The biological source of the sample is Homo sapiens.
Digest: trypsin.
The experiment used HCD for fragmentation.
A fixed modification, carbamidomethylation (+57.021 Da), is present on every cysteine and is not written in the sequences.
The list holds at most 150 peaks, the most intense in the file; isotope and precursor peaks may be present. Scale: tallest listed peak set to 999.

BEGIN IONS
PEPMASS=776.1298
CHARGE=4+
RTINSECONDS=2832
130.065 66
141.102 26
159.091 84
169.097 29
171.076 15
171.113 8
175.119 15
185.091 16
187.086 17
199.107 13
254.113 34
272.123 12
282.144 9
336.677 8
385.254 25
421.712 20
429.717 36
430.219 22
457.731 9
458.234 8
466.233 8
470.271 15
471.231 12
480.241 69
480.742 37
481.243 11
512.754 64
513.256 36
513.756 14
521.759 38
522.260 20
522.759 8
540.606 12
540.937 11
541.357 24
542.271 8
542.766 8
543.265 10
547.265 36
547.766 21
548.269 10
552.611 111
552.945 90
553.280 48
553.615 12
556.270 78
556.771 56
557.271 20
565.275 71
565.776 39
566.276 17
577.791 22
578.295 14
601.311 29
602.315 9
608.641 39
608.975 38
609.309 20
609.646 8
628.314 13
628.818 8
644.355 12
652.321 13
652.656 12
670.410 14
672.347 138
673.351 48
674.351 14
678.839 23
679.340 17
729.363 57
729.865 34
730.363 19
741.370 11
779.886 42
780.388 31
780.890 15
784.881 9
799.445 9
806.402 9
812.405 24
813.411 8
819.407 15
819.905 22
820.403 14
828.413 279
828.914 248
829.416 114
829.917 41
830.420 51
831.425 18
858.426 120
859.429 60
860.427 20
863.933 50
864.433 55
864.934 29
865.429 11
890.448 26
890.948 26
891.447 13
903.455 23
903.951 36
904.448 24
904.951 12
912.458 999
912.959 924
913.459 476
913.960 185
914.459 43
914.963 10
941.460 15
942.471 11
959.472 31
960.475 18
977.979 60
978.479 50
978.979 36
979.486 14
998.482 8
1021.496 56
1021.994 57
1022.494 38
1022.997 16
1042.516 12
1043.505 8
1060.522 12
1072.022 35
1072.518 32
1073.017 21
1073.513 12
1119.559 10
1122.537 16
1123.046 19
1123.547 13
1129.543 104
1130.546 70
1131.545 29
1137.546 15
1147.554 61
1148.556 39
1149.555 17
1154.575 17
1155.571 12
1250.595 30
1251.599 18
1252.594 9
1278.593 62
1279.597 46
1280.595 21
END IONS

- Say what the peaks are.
  141.10 is int PA-CO, 159.09 is imm. W, 169.10 is int PA, 171.11 is int PT-CO, 175.12 is y1+, 199.11 is int PT, 336.68 is b6++, 385.25 is y3+, 429.72 is b7++, 430.22 is b7++ isotope, 470.27 is b4+, 471.23 is b8-H2O++, 480.24 is b8++, 480.74 is b8++ isotope, 481.24 is b8++ 2nd isotope, 521.76 is b9-H2O++, 522.26 is b9-H2O++ isotope, 522.76 is b9-H2O++ 2nd isotope, 541.36 is y4+, 552.61 is y14+++, 552.95 is y14+++ isotope, 553.28 is y14+++ 2nd isotope, 553.62 is y14+++ 3rd isotope, 565.28 is b10-H2O++, 565.78 is b10-H2O++ isotope, 566.28 is b10-H2O++ 2nd isotope, 577.79 is y9++, 578.30 is y9++ isotope, 601.31 is b5+, 602.32 is b5+ isotope, 608.64 is y16+++, 608.98 is y16+++ isotope, 609.31 is y16+++ 2nd isotope, 609.65 is y16+++ 3rd isotope, 628.31 is y10++, 628.82 is y10++ isotope, 644.36 is a6+, 652.32 is y17+++, 652.66 is y17+++ isotope, 672.35 is b6+, 673.35 is b6+ isotope, 674.35 is b6+ 2nd isotope, 678.84 is y11++, 679.34 is y11++ isotope, 729.36 is y12++, 729.87 is y12++ isotope, 730.36 is y12++ 2nd isotope, 779.89 is y13++, 780.39 is y13++ isotope, 780.89 is y13++ 2nd isotope, 799.45 is y6+, 819.41 is y14-H2O++, 819.91 is y14-NH3++, 820.40 is y14-NH3++ isotope, 828.41 is y14++, 828.91 is y14++ isotope, 829.42 is y14++ 2nd isotope, 829.92 is y14++ 3rd isotope, 858.43 is b7+, 859.43 is b7+ isotope, 860.43 is b7+ 2nd isotope, 863.93 is y15++, 864.43 is y15++ isotope, 864.93 is y15++ 2nd isotope, 865.43 is y15++ 3rd isotope, 903.46 is y16-H2O++, 903.95 is y16-NH3++, 904.45 is y16-NH3++ isotope, 904.95 is y16-NH3++ 2nd isotope, 912.46 is y16++, 912.96 is y16++ isotope, 913.46 is y16++ 2nd isotope, 913.96 is y16++ 3rd isotope, 941.46 is b8-H2O+, 942.47 is b8-H2O+ isotope, 959.47 is b8+, 960.48 is b8+ isotope, 977.98 is y17++, 978.48 is y17++ isotope, 978.98 is y17++ 2nd isotope, 979.49 is y17++ 3rd isotope, 1021.50 is y18++, 1021.99 is y18++ isotope, 1022.49 is y18++ 2nd isotope, 1023.00 is y18++ 3rd isotope, 1042.52 is b9-H2O+, 1060.52 is b9+, 1072.02 is y19++, 1072.52 is y19++ isotope, 1073.02 is y19++ 2nd isotope, 1073.51 is y19++ 3rd isotope, 1119.56 is a10+, 1122.54 is y20++, 1123.05 is y20++ isotope, 1123.55 is y20++ 2nd isotope, 1129.54 is b10-H2O+, 1130.55 is b10-H2O+ isotope, 1131.55 is b10-H2O+ 2nd isotope, 1137.55 is y9-NH3+, 1147.55 is b10+, 1148.56 is b10+ isotope, 1149.56 is b10+ 2nd isotope, 1154.58 is y9+, 1155.57 is y9+ isotope, 1250.60 is a11+, 1251.60 is a11+ isotope, 1252.59 is a11+ 2nd isotope, 1278.59 is b11+, 1279.60 is b11+ isotope, 1280.60 is b11+ 2nd isotope

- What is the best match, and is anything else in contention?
  RLAEMAWTTSMPAPTTTTPEEEERPLR
Certainty: 99%

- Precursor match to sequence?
  Using the theoretical m/z of 776.1312, one obtains an error of -1.8 ppm.

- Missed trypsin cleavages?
  1 found, after R1.